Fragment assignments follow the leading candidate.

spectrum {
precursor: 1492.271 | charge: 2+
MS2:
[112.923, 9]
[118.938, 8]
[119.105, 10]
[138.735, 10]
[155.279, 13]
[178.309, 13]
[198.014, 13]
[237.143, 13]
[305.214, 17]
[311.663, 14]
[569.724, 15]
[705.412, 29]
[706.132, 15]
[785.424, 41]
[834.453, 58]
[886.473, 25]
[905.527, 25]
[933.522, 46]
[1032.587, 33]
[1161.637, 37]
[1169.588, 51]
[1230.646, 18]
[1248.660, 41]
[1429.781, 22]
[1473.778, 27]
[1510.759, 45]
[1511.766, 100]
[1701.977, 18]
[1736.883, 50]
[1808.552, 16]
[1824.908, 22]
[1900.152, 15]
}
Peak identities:
- 305.21: cleaved tag
- 705.41: b3
- 785.42: y7
- 834.45: b4
- 886.47: y8
- 905.53: a5
- 933.52: b5
- 1032.59: b6
- 1161.64: b7
- 1169.59: y11
- 1230.65: b8-H2O
- 1248.66: b8
- 1473.78: b10
- 1510.76: y14
Assignment: [Acetyl]-TEK[TMTpro]EVVESPQPPFPGETPQSGLQR [90%]
PTMs: acetylation on the N-terminus and a TMTpro tag on K3 | Formula: C125[13C]7H208N32[15N]2O44 | Monoisotopic mass: 2982.5259 Da | Cleavages seen: 10 of 23 | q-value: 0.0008 | Protein: SH3 and cysteine-rich domain-containing protein 3 (Stac3, Q8BZ71) | Protein positions: 2-25 | Species: Mus musculus

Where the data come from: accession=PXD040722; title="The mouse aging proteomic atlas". The sample originates from Mus musculus. The sample: strain: C57BL/6J; genotype: wild type; mixed in run: ages 6, 15, 24 and 30 months. Enzyme: trypsin. Measured on Orbitrap Fusion Lumos.